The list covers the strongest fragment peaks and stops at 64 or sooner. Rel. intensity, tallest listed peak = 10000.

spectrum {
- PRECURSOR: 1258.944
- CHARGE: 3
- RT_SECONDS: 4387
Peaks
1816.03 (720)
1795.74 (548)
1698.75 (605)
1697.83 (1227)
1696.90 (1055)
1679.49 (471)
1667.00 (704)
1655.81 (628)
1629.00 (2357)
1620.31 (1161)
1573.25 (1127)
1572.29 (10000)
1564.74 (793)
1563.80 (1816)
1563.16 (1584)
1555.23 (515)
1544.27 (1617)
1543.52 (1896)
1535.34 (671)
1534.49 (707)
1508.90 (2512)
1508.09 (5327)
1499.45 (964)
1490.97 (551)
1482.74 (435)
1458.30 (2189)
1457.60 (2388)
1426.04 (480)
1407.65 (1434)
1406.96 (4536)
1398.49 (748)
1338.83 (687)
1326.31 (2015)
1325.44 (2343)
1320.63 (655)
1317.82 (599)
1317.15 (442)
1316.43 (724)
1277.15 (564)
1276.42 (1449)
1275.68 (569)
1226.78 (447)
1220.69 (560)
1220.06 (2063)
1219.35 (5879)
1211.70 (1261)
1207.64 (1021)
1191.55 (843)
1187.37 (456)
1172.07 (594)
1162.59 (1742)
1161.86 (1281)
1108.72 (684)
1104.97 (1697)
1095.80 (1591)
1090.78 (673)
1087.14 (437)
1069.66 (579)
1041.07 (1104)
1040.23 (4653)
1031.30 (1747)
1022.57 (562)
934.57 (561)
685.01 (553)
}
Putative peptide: SVFDALGATTYVINDEPNGTNINNNAGSTHIEGLQK
ID confidence: fairly confident
Chemical formula: C161H252N46O59
Share of listed intensity explained: 45%
Bonds covered: 15 of 35
Protein: Phosphoglucosamine mutase (glmM, A0A1M6FJV8)
Taxon: Butyrivibrio fibrisolvens
Observed mass: 3773.810 Da
Assignments: y13²⁺ 685.01, y18²⁺ 934.57, y20-H2O²⁺ 1031.30, y20²⁺ 1040.23, y10 1069.66, b21²⁺ 1090.78, y21-H2O²⁺ 1095.80, y21²⁺ 1104.97, y22²⁺ 1161.86, b12-H2O 1207.64, y23²⁺ 1219.35, y24²⁺ 1275.68, b13-H2O 1320.63, y25²⁺ 1325.44, b13 1338.83, y26²⁺ 1406.96, y27²⁺ 1457.60, y14 1482.74, y28²⁺ 1508.09, y29²⁺ 1543.52, b16 1696.90, b16+i 1697.83

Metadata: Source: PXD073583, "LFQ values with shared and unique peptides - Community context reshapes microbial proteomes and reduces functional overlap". Sample details: medium: YCFA medium. Cleavage enzyme: trypsin. For these spectra the fragmentation method was CID. Expect fragment mass errors of up to 0.5 m/z.